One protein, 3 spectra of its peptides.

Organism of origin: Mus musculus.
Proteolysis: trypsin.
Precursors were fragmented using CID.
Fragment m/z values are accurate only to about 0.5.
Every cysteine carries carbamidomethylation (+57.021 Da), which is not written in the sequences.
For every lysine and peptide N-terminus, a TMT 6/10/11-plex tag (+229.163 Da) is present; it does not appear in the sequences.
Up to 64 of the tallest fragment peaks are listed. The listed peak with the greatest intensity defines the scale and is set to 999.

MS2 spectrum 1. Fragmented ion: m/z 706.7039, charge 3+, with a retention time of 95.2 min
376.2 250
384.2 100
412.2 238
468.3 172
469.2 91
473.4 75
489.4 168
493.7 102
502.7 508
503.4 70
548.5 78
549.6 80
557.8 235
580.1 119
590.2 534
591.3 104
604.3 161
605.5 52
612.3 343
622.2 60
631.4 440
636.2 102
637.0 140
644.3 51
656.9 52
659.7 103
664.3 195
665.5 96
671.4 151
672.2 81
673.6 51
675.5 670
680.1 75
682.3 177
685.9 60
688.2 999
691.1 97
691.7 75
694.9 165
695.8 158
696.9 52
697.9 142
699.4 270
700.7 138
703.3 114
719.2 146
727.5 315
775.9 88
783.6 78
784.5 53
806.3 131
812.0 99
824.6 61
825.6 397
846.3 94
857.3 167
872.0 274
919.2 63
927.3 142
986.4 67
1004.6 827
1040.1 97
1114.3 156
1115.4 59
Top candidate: LSCIPGPCPTSDDLK (99%)
Matched peaks:
  376.2 y1
  412.2 b2-H2O
  489.4 y2
  502.7 y7++
  557.8 b8++
  590.2 b3
  591.3 b3 isotope
  604.3 y3
  622.2 y9-H2O++
  631.4 y9++
  656.9 b10++
  659.7 y10++
  703.3 b4
  719.2 y4
  806.3 y5
  857.3 b6
  872.0 b14++
  986.4 y7-H2O
  1004.6 y7
  1114.3 b8
  1115.4 b8 isotope

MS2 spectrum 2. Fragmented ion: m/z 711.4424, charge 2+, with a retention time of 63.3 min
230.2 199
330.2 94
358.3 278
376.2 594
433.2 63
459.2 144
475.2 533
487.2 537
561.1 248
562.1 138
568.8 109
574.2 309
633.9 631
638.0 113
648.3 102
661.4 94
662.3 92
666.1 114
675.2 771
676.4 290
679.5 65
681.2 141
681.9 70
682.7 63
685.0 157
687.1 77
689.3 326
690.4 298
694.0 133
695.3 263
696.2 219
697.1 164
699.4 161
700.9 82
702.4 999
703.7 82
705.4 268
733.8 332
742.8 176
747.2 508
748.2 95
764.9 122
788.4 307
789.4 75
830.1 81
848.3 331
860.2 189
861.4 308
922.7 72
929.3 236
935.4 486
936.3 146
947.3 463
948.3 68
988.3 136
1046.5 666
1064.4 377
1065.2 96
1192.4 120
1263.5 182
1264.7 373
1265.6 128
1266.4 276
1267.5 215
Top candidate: QEFLTVVK (99%)
Matched peaks:
  330.2 a1
  376.2 y1
  459.2 a2
  475.2 y2
  487.2 b2
  574.2 y3
  633.9 b3
  675.2 y4
  676.4 y4 isotope
  702.4 precursor-H2O++
  747.2 b4
  748.2 b4 isotope
  788.4 y5
  789.4 y5 isotope
  848.3 b5
  929.3 b6-H2O
  935.4 y6
  936.3 y6 isotope
  947.3 b6
  948.3 b6 isotope
  1046.5 b7
  1064.4 y7
  1065.2 y7 isotope

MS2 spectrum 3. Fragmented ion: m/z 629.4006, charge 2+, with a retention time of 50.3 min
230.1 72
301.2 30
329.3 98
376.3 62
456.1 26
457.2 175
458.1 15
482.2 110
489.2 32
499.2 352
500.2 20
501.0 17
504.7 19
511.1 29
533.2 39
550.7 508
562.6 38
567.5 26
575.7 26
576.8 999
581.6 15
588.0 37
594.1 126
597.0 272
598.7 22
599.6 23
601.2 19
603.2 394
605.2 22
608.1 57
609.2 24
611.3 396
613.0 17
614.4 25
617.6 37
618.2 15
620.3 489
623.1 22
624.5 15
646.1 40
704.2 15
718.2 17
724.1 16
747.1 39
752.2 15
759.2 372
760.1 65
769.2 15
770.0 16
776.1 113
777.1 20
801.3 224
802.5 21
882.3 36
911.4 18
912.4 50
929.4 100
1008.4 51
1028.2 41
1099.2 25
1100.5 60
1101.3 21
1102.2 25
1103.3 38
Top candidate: VQPSQIK (98%)
Matched peaks:
  301.2 a1
  329.3 b1
  376.3 y1
  457.2 b2
  458.1 b2 isotope
  489.2 y2
  620.3 precursor-H2O++
  623.1 b4-H2O
  801.3 y5
  882.3 b6
  912.4 y6-NH3
  929.4 y6

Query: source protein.
Bridge-like lipid transfer protein family member 1 (Bltp1, A2AAE1).